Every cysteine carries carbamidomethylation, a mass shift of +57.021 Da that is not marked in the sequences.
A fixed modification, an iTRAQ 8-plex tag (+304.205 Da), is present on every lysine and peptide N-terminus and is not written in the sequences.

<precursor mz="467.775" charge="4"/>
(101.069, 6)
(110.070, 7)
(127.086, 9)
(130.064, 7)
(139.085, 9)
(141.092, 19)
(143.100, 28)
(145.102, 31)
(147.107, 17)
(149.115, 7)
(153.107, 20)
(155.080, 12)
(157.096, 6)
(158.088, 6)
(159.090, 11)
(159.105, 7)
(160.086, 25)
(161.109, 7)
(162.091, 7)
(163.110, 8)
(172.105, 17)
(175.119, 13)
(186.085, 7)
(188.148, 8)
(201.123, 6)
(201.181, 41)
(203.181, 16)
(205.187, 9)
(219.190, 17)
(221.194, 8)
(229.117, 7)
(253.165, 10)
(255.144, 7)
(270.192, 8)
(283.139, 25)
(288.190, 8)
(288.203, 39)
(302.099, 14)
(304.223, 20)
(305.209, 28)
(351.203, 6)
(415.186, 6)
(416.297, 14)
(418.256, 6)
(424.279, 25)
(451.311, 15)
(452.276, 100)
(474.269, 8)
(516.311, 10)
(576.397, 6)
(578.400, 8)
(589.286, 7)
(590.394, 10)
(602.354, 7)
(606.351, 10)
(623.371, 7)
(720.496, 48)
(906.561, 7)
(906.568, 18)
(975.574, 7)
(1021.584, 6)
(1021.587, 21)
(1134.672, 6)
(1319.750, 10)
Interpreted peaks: 175.119 y1+, 516.311 y4+, 424.279 b2-H2O++, 159.090 W immonium
Proposed sequence: KQWDSVVLER
Estimated confidence: weak, 60%
Next best: none of these (weak, 40%)
Observed mass: 1867.071 Da

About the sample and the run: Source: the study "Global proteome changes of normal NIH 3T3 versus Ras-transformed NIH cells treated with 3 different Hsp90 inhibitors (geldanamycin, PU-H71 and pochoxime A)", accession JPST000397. Sample: Mus musculus. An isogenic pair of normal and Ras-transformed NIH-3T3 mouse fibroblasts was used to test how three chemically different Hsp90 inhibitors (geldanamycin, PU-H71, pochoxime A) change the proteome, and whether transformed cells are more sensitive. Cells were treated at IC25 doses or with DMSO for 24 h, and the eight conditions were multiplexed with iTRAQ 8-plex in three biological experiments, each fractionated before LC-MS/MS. Conditions of this sample: material: cultured fibroblast cells; time: 24 h treatment; medium: DMEM with 10% fetal bovine serum; mixed in run: normal NIH-3T3 and Ras-transformed NIH-3T3 cells treated with vehicle (DMSO), geldanamycin, PU-H71 or pochoxime A. Digestion enzyme: trypsin. Acquired on TripleTOF 5600.